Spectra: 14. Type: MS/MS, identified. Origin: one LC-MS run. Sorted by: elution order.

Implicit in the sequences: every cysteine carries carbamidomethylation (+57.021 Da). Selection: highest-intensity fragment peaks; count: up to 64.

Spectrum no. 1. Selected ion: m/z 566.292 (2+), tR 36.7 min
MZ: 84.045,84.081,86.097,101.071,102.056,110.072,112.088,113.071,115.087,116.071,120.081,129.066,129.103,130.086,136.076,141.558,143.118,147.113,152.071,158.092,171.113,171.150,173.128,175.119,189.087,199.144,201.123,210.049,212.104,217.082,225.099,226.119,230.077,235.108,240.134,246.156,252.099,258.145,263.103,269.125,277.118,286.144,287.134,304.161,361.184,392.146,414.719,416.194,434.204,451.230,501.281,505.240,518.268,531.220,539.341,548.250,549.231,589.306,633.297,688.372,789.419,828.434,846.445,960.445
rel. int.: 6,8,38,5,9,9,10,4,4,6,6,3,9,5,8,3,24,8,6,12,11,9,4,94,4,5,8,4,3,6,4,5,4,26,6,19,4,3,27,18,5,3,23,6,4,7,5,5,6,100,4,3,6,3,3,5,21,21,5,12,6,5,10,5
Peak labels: 175.12 is y1 +R | 518.27 is y4 +QQS | 589.31 is y5 +A | 688.37 is y6 +V | 789.42 is y7 +T | 846.45 is y8 +G | 158.09 is y1-NH3 | 828.43 is y8-H2O | 414.72 is y8-H2O^2 | 258.15 is a3 | 84.05 is Imm-Q-NH3 | 86.10 is Imm-L/I | 101.07 is Imm-Q | 112.09 is Imm-R-NH3
Top hit: GDLGTVAQQSR
Match confidence: 99%
Other candidates: none close
Elemental formula: C45H78N16O18
Theoretical neutral mass: 1130.5680 Da
Intensity explained: 32%
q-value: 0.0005
Protein's organism: Caenorhabditis elegans
Neutral mass: 1130.569 Da

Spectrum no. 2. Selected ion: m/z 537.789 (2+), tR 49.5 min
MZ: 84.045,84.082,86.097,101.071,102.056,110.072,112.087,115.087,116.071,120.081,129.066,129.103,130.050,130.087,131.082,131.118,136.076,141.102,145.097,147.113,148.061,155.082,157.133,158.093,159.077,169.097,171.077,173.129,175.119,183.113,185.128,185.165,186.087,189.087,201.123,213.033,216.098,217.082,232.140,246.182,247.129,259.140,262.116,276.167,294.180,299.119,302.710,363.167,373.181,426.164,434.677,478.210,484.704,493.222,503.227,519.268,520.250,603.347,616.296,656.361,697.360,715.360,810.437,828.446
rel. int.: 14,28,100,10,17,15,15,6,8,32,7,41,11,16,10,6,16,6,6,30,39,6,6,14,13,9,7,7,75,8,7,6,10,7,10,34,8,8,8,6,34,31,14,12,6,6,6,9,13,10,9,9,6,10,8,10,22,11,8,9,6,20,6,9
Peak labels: 148.06 is y1 +E | 247.13 is y2 +V | 616.30 is b6 | 715.36 is b7 +V | 828.45 is b8 +I | 130.05 is y1-H2O | 155.08 is b2-H2O | 697.36 is b7-H2O | 810.44 is b8-H2O | 145.10 is a2 | 84.05 is Imm-E-H2O | 84.08 is Imm-K-NH3 | 86.10 is Imm-L/I | 102.06 is Imm-E
Top hit: ATKEADVIVE
Match confidence: 90%
Other candidates: none close
Elemental formula: C46H79N11O18
Theoretical neutral mass: 1073.5605 Da
Intensity explained: 31%
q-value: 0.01
Protein's organism: Caenorhabditis elegans
Neutral mass: 1073.563 Da

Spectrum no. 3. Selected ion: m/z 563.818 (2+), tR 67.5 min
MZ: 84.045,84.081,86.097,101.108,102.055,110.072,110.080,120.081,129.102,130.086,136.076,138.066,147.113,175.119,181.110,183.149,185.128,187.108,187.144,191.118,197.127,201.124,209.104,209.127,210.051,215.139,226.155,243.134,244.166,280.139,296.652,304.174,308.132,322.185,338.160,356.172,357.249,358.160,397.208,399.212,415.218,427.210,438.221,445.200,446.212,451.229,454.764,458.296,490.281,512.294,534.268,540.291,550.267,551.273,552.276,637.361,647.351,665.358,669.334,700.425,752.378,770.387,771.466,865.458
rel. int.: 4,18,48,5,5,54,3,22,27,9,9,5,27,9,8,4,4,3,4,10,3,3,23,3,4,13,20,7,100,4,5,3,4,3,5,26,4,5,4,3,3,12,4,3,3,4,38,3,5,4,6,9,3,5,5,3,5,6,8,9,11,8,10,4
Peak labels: 147.11 is y1 +K | 244.17 is y2 +P | 357.25 is y3 +L | 458.30 is y4 +T | 700.43 is y6 +LE | 771.47 is y7 +A | 454.76 is y8^2 +H | 490.28 is y9^2 +A | 356.17 is b3 +FAH | 427.21 is b4 +A | 540.29 is b5 +L | 669.33 is b6 +E | 770.39 is b7 +T | 129.10 is y1-H2O | 130.09 is y1-NH3 | 226.16 is y2-H2O | 338.16 is b3-H2O | 752.38 is b7-H2O | 865.46 is b8-H2O | 191.12 is a2 | 399.21 is a4 | 181.11 is internal AH-CO | 185.13 is internal AL | 187.14 is internal TL-CO | 197.13 is internal TL-H2O | 209.10 is internal AH | 215.14 is internal TL | 243.13 is internal LE | 280.14 is internal AHA | 322.19 is internal HAL | 415.22 is internal ALET | 451.23 is internal HALE | 84.05 is Imm-E-H2O | 84.08 is Imm-K-NH3 | 86.10 is Imm-L/I | 101.11 is Imm-K | 102.06 is Imm-E | 110.07 is Imm-H | 120.08 is Imm-F
Top hit: FAHALETLPK
Match confidence: 99%
Other candidates: none close
Elemental formula: C53H83N13O14
Theoretical neutral mass: 1125.6182 Da
Intensity explained: 84%
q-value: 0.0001
Protein's organism: Caenorhabditis elegans
Neutral mass: 1125.621 Da

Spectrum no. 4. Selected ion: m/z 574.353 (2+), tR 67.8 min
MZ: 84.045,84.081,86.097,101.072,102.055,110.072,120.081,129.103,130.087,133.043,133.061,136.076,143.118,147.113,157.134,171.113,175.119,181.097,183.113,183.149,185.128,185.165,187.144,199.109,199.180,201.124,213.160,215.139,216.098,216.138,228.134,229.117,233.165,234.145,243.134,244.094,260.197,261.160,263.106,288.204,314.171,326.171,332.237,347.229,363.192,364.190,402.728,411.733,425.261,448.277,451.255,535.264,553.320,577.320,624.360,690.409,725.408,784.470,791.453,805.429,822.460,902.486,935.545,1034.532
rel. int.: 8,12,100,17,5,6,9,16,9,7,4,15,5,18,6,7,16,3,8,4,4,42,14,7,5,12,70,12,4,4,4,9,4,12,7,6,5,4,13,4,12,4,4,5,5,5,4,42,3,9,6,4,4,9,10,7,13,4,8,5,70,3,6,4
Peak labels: 175.12 is y1 +R | 288.20 is y2 +I | 425.26 is y3 +H | 553.32 is y4 +Q | 624.36 is y5 +A | 725.41 is y6 +T | 822.46 is y7 +P | 411.73 is y7^2 | 935.55 is y8 +I | 213.16 is b2 +VL | 805.43 is y7-NH3 | 402.73 is y7-H2O^2 | 185.17 is a2 | 171.11 is internal PT-CO | 181.10 is internal PT-H2O | 199.11 is internal PT | 535.26 is internal PTAQH | 84.05 is Imm-Q-NH3 | 86.10 is Imm-L/I | 101.07 is Imm-Q | 110.07 is Imm-H
Top hit: VLIPTAQHIR
Match confidence: 99%
Other candidates: none close
Elemental formula: C52H90N16O13
Theoretical neutral mass: 1146.6873 Da
Intensity explained: 58%
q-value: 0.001
Protein's organism: Caenorhabditis elegans
Neutral mass: 1146.691 Da
Further peaks fit a co-eluting peptide: LDQTIETLSK, charge 2, m/z 574.32; its peaks: 147.11 is y1 | 229.12 is b2 | 234.15 is y2 | 347.23 is y3 | 448.28 is y4 | 577.32 is y5 | 690.41 is y6 | 791.45 is y7 | 1034.53 is y9

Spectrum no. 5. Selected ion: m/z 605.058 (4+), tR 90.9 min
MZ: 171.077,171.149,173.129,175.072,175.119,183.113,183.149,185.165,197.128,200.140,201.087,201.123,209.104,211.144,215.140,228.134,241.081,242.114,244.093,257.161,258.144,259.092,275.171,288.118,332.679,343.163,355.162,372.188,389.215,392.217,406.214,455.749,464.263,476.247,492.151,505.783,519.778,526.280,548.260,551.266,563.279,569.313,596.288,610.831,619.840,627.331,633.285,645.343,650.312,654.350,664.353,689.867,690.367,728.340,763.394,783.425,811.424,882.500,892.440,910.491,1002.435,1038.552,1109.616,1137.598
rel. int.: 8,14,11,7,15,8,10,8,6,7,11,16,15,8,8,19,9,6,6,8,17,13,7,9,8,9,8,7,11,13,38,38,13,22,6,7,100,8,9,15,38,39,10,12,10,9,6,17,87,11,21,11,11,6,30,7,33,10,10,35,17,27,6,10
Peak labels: 275.17 is y2 +QK | 389.22 is y3 +N | 476.25 is y4 +S | 563.28 is y5 +S | 650.31 is y6 +S | 763.39 is y7 +L | 892.44 is y8 +E | 209.10 is b2 +AH | 551.27 is b5 +RGE | 664.35 is b6 +L | 332.68 is b6^2 | 811.42 is b7 +F | 406.21 is b7^2 | 910.49 is b8 +V | 455.75 is b8^2 | 1038.55 is b9 +Q | 519.78 is b9^2 | 569.31 is b10^2 +V | 619.84 is b11^2 +T | 257.16 is y2-H2O | 258.14 is y2-NH3 | 372.19 is y3-NH3 | 633.29 is y6-NH3 | 610.83 is b11-H2O^2 | 654.35 is b12-H2O^2 | 689.87 is b13-H2O^2 | 783.43 is a7 | 882.50 is a8 | 173.13 is internal VT-CO | 175.07 is internal SS | 183.11 is internal VT-H2O | 200.14 is internal VQ-CO | 201.09 is internal AE | 201.12 is internal VT | 228.13 is internal VQ | 241.08 is internal EE-H2O | 259.09 is internal EE | 288.12 is internal SAE | 690.37 is b13-H2O^2+i
Top hit: AHRGELFVQVTSAEELSSSNQK
Match confidence: 99%
Other candidates: none close
Elemental formula: C102H165N31O37
Theoretical neutral mass: 2416.1983 Da
Intensity explained: 77%
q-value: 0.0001
Protein's organism: Caenorhabditis elegans
Neutral mass: 2416.203 Da

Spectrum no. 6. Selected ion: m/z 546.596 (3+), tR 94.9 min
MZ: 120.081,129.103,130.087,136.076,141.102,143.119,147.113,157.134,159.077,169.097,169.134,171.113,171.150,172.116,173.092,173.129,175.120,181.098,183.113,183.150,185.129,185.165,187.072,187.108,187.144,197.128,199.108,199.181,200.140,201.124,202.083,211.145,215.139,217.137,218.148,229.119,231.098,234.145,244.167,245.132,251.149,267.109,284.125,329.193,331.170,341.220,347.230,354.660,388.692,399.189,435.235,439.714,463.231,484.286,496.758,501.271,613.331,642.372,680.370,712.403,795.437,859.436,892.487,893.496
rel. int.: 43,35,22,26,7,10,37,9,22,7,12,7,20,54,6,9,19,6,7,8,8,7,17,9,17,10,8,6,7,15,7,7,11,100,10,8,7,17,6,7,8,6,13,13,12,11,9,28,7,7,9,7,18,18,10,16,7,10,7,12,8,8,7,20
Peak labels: 147.11 is y1 +K | 234.15 is y2 +S | 347.23 is y3 +L | 484.29 is y4 +H | 613.33 is y5 +E | 712.40 is y6 +V | 859.44 is y7 +M[Oxidation] | 245.13 is b2 +MI | 129.10 is y1-H2O | 130.09 is y1-NH3 | 795.44 is y7-CH4SO | 217.14 is a2 | 120.08 is Imm-F
Top hit: MIDASNFM[Oxidation]VEHLSK
Match confidence: 99%
Other candidates: none close
Elemental formula: C70H112N18O23S2
Theoretical neutral mass: 1636.7589 Da
Intensity explained: 35%
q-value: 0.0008
Protein's organism: Caenorhabditis elegans
Neutral mass: 1636.766 Da

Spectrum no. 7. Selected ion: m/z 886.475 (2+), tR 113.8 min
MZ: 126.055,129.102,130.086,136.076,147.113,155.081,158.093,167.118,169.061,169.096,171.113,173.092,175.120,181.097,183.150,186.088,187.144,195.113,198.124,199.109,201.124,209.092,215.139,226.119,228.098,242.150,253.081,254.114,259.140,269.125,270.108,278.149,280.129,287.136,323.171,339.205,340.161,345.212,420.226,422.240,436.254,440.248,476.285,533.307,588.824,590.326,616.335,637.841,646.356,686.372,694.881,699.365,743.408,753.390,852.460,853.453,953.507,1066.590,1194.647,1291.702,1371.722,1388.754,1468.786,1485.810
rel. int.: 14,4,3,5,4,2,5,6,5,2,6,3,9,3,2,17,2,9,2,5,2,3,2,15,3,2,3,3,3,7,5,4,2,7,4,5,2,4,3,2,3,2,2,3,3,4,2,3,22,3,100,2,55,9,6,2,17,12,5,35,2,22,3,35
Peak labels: 175.12 is y1 +R | 476.29 is y4 +SLT | 590.33 is y5 +N | 753.39 is y6 +Y | 852.46 is y7 +V | 953.51 is y8 +T | 1066.59 is y9 +L | 1194.65 is y10 +Q | 1291.70 is y11 +P | 646.36 is y11^2 | 1388.75 is y12 +P | 694.88 is y12^2 | 1485.81 is y13 +P | 743.41 is y13^2 | 186.09 is b2 +NA | 287.14 is b3 +T | 588.82 is y10-H2O^2 | 637.84 is y11-NH3^2 | 1371.72 is y12-NH3 | 686.37 is y12-NH3^2 | 1468.79 is y13-NH3 | 169.06 is b2-NH3 | 269.13 is b3-H2O | 270.11 is b3-NH3 | 158.09 is a2 | 259.14 is a3 | 155.08 is internal AT-H2O | 167.12 is internal PP-CO | 171.11 is internal TP-CO | 173.09 is internal AT | 181.10 is internal TP-H2O | 187.14 is internal LT-CO | 195.11 is internal PP | 198.12 is internal PQ-CO | 199.11 is internal TP | 201.12 is internal TV | 215.14 is internal LT | 226.12 is internal PQ | 242.15 is internal QL | 323.17 is internal PPQ | 339.21 is internal PQL | 420.23 is internal PPPQ | 436.25 is internal PPQL | 440.25 is internal PQLT | 533.31 is internal PPPQL | 136.08 is Imm-Y
Top hit: NATPPPQLTVYNSLTR
Match confidence: 99%
Other candidates: none close
Elemental formula: C78H126N22O25
Theoretical neutral mass: 1770.9264 Da
Intensity explained: 89%
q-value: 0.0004
Protein's organism: Caenorhabditis elegans
Neutral mass: 1770.935 Da

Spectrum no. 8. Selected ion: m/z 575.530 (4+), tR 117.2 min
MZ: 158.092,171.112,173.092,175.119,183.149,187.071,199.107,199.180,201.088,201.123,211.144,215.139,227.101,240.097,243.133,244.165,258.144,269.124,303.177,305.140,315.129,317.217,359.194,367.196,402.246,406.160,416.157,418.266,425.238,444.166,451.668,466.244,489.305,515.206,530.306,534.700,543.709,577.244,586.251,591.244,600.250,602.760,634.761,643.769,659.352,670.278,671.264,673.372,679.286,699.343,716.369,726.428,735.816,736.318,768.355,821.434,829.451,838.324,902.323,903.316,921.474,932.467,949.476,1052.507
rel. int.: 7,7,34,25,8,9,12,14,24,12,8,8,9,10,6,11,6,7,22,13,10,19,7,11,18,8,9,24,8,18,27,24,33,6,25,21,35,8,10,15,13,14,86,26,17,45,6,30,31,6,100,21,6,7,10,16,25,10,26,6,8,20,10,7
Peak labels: 175.12 is y1 +R | 303.18 is y3 +GA | 402.25 is y4 +V | 530.31 is y5 +Q | 659.35 is y6 +E | 716.37 is y7 +G | 829.45 is y8 +I | 671.26 is b5 | 902.32 is b7 +CA | 451.67 is b7^2 | 543.71 is b9^2 +PS | 600.25 is b10^2 +L | 643.77 is b11^2 +S | 679.29 is b12^2 +A | 158.09 is y1-NH3 | 699.34 is y7-NH3 | 932.47 is y18-NH3^2 | 838.32 is b7-CH4SO | 534.70 is b9-H2O^2 | 591.24 is b10-H2O^2 | 634.76 is b11-H2O^2 | 670.28 is b12-H2O^2 | 171.11 is internal IG | 187.07 is internal GE | 201.12 is internal SL | 315.13 is internal GEQ | 359.19 is internal SLSA | 416.16 is internal CAPS
Top hit: DRM[Oxidation]DHCAPSLSALIGEQVGAR
Match confidence: 99%
Other candidates: none close
Elemental formula: C93H155N31O33S2
Theoretical neutral mass: 2298.0845 Da
Intensity explained: 58%
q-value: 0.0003
Protein's organism: Caenorhabditis elegans
Neutral mass: 2298.091 Da

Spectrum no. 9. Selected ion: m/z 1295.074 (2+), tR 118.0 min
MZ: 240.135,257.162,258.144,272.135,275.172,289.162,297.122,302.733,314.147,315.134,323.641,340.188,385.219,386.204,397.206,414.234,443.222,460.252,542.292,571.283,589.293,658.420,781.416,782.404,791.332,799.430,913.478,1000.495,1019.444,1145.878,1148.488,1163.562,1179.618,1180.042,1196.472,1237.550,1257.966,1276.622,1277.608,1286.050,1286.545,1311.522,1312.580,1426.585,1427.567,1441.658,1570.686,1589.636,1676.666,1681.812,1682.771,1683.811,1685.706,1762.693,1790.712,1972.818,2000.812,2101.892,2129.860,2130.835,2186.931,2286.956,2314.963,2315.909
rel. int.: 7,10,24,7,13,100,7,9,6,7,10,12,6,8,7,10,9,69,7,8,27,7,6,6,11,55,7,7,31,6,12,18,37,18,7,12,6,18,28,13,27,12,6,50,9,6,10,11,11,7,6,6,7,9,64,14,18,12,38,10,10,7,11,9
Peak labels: 275.17 is y2 +QK | 460.25 is y4 +GQ | 589.29 is y5 +E | 799.43 is y7 +PL | 913.48 is y8 +N | 1000.50 is y9 +S | 1163.56 is y10 +Y | 1441.66 is y12 +YD | 1570.69 is y13 +E | 1685.71 is y14 +D | 1180.04 is y19^2 | 1237.55 is y20^2 +D | 791.33 is b6 | 1019.44 is b8 +ID | 1148.49 is b9 +E | 1426.59 is b11 +YD | 1589.64 is b12 +Y | 1676.67 is b13 +S | 1790.71 is b14 +N | 2000.81 is b16 +PL | 2129.86 is b17 +E | 2186.93 is b18 +G | 2314.96 is b19 +Q | 257.16 is y2-H2O | 258.14 is y2-NH3 | 385.22 is y3-H2O | 386.20 is y3-NH3 | 443.22 is y4-NH3 | 571.28 is y5-H2O | 781.42 is y7-H2O | 782.40 is y7-NH3 | 2101.89 is a17 | 1286.05 is precursor-H2O^2 | 1286.55 is precursor-NH3^2 | 314.15 is internal GQQ | 340.19 is internal PLE | 397.21 is internal PLEG
Top hit: DDFQERIDEYDYSNPLEGQQK
Match confidence: 99%
Other candidates: none close
Elemental formula: C111H161N29O43
Theoretical neutral mass: 2588.1303 Da
Intensity explained: 65%
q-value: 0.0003
Protein's organism: Caenorhabditis elegans
Neutral mass: 2588.133 Da

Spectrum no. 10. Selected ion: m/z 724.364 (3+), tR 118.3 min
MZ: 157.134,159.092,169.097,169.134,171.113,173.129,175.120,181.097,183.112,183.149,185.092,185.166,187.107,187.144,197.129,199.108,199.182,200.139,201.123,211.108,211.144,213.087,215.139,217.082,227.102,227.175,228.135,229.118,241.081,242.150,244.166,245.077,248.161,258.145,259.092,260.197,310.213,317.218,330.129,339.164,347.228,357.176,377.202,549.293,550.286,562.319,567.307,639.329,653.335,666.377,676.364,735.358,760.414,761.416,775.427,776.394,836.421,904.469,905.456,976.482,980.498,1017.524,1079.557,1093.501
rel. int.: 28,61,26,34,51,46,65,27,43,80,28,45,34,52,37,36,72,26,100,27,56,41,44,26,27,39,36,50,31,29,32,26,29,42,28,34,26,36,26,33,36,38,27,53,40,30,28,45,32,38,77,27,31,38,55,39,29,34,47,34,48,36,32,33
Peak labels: 562.32 is y5 | 676.36 is y6 +N | 775.43 is y7 +V | 904.47 is y8 +E | 228.14 is b2 +QV | 357.18 is b3 +E | 567.31 is b5 +PI | 666.38 is b6 +V | 258.15 is y2-NH3 | 211.11 is b2-NH3 | 339.16 is b3-H2O | 549.29 is b5-H2O | 550.29 is b5-NH3 | 200.14 is a2 | 310.21 is internal PIV
Top hit: QVEPIVIDDEEEVNSSLQK
Match confidence: 90%
Other candidates: none close
Elemental formula: C92H151N23O37
Theoretical neutral mass: 2170.0641 Da
Intensity explained: 23%
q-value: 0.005
Protein's organism: Caenorhabditis elegans
Neutral mass: 2170.070 Da

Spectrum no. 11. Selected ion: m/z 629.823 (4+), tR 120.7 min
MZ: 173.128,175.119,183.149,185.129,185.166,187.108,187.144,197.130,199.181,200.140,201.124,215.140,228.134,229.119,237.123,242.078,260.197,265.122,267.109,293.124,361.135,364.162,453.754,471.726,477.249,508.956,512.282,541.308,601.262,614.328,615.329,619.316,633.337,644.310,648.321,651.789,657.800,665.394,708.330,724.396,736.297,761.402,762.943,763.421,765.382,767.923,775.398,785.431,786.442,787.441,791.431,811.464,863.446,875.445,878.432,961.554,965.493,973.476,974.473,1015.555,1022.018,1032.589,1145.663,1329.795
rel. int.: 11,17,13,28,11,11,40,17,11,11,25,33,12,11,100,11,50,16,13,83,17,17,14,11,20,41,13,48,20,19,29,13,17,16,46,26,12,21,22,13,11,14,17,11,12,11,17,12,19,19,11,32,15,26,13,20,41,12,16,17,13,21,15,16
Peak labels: 260.20 is y2 +LK | 648.32 is y6 | 761.40 is y7 +I | 875.45 is y8 +N | 863.45 is y15^2 | 965.49 is y17^2 +GF | 1022.02 is y18^2 +I | 215.14 is b2 +IT | 708.33 is b13^2 | 878.43 is b16^2 +IIN | 197.13 is b2-H2O | 187.14 is a2 | 361.14 is internal TGSD
Top hit: ITGSDIGFHSREDIINIGSEDLK
Match confidence: 90%
Other candidates: none close
Elemental formula: C108H174N30O39
Theoretical neutral mass: 2515.2554 Da
Intensity explained: 25%
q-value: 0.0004
Protein's organism: Caenorhabditis elegans
Neutral mass: 2515.263 Da

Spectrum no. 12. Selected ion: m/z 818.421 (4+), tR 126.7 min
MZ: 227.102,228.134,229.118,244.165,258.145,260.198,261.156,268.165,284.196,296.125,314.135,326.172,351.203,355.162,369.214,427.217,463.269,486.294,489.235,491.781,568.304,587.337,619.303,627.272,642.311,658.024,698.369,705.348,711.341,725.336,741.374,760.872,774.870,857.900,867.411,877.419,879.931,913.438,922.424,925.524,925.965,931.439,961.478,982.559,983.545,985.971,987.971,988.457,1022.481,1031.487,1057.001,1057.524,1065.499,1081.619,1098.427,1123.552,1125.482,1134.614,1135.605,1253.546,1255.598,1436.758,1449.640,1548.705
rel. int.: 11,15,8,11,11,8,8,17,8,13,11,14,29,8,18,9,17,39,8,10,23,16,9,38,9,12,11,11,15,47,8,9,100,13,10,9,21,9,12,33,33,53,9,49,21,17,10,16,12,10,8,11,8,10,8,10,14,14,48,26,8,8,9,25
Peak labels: 486.29 is y4 | 587.34 is y5 +T | 925.52 is y8 +PIQ | 463.27 is y8^2 | 982.56 is y9 +G | 491.78 is y9^2 | 1081.62 is y10 +V | 1125.48 is b10 | 1253.55 is b11 +Q | 627.27 is b11^2 | 1449.64 is b13 +PV | 725.34 is b13^2 | 1548.71 is b14 +V | 774.87 is b14^2 | 931.44 is b17^2 +PSE | 987.97 is b18^2 +L | 1031.49 is b19^2 +S | 961.48 is b27^3 | 258.15 is y2-H2O | 698.37 is y6-NH3 | 857.90 is b16-H2O^2 | 922.42 is b17-H2O^2 | 1022.48 is b19-H2O^2 | 228.13 is internal QV | 268.17 is internal GPI | 296.13 is internal PSE-H2O | 314.14 is internal PSE | 427.22 is internal PSEL | 642.31 is internal PSELSQ
Top hit: [Gln->pyro-Glu]-QGPSHNQQQHQPVVPSELSQVGPIQTPLEK
Match confidence: 90%
Other candidates: none close
Elemental formula: C142H224N42O47
Theoretical neutral mass: 3269.6429 Da
Intensity explained: 58%
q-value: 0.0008
Protein's organism: Caenorhabditis elegans
Neutral mass: 3269.655 Da

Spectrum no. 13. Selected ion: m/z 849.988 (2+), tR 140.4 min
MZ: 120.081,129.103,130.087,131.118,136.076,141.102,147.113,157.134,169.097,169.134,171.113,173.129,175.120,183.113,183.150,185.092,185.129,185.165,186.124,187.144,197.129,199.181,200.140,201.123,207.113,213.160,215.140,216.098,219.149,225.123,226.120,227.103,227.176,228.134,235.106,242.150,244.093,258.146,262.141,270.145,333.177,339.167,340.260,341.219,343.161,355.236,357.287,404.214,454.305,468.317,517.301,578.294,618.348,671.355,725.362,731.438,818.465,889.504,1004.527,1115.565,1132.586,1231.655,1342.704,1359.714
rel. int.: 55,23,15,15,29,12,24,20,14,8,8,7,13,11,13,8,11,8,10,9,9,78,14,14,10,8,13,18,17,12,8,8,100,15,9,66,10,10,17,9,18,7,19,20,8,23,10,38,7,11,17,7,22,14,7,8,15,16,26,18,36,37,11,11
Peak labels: 147.11 is y1 +K | 262.14 is y2 +D | 333.18 is y3 +A | 404.21 is y4 +A | 517.30 is y5 +I | 618.35 is y6 +T | 731.44 is y7 +L | 818.47 is y8 +S | 889.50 is y9 +A | 1004.53 is y10 +D | 1132.59 is y11 +Q | 1231.66 is y12 +V | 1359.71 is y13 +Q | 227.18 is b2 +LL | 340.26 is b3 +L | 468.32 is b4 +Q | 129.10 is y1-H2O | 130.09 is y1-NH3 | 1115.57 is y11-NH3 | 671.36 is y13-H2O^2 | 199.18 is a2 | 157.13 is internal IA-CO | 173.13 is internal SL-CO | 183.11 is internal SL-H2O | 185.13 is internal IA | 187.14 is internal LT-CO | 197.13 is internal LT-H2O | 200.14 is internal QV-CO | 201.12 is internal SL | 215.14 is internal LT | 216.10 is internal QD-CO | 228.13 is internal QV | 242.15 is internal LQ | 244.09 is internal QD | 341.22 is internal LQV | 343.16 is internal VQD | 355.24 is internal LLQ | 454.31 is internal LLQV
Top hit: LLLQVQDASLTIAADK
Match confidence: 99%
Other candidates: none close
Elemental formula: C75H131N19O25
Theoretical neutral mass: 1697.9564 Da
Intensity explained: 72%
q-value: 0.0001
Neutral mass: 1697.961 Da

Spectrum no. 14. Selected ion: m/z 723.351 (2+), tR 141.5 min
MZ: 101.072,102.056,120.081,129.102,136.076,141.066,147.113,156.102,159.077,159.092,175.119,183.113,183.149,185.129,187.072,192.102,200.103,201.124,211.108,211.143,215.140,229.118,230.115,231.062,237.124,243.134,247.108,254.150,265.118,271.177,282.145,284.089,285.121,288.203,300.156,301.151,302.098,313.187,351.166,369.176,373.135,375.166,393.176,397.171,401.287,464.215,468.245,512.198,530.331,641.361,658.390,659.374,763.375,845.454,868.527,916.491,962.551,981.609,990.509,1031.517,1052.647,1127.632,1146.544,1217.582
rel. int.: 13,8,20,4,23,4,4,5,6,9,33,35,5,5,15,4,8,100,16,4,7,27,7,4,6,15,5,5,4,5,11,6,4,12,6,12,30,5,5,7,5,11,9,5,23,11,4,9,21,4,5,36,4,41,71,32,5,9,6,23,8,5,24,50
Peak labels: 175.12 is y1 +R | 288.20 is y2 +L | 401.29 is y3 +L | 530.33 is y4 +E | 659.37 is y5 +E | 845.45 is y6 +W | 916.49 is y7 +A | 1031.52 is y8 +D | 1146.54 is y9 +D | 1217.58 is y10 +A | 229.12 is b2 +EV | 300.16 is b3 +A | 271.18 is y2-NH3 | 641.36 is y5-H2O | 211.11 is b2-H2O | 282.15 is b3-H2O | 397.17 is b4-H2O | 512.20 is b5-H2O | 102.06 is a1 | 201.12 is a2 | 159.08 is internal AD-CO | 187.07 is internal AD | 215.14 is internal EL-CO | 231.06 is internal DD | 243.13 is internal EL | 302.10 is internal ADD | 373.14 is internal ADDA | 159.09 is Imm-W
Top hit: EVADDAWEELLR
Match confidence: 99%
Other candidates: none close
Elemental formula: C63H96N16O23
Theoretical neutral mass: 1444.6834 Da
Intensity explained: 62%
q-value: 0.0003
Protein's organism: Caenorhabditis elegans
Neutral mass: 1444.687 Da
Further peaks fit a co-eluting peptide: YTQALPLAADLIR, charge 2, m/z 722.91; its peaks: 265.12 is b2 | 393.18 is b3 | 464.22 is b4 | 658.39 is y6 | 868.53 is y8 | 981.61 is y9 | 1052.65 is y10

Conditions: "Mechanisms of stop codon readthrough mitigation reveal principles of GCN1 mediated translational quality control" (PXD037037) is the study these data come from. Organisms in this study: Caenorhabditis elegans and Homo sapiens. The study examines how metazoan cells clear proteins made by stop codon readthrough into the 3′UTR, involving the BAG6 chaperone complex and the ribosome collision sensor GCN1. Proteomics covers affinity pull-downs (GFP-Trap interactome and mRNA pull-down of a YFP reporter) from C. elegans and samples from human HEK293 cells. enzyme=trypsin. Fragmentation: HCD; instrument: Q Exactive HF.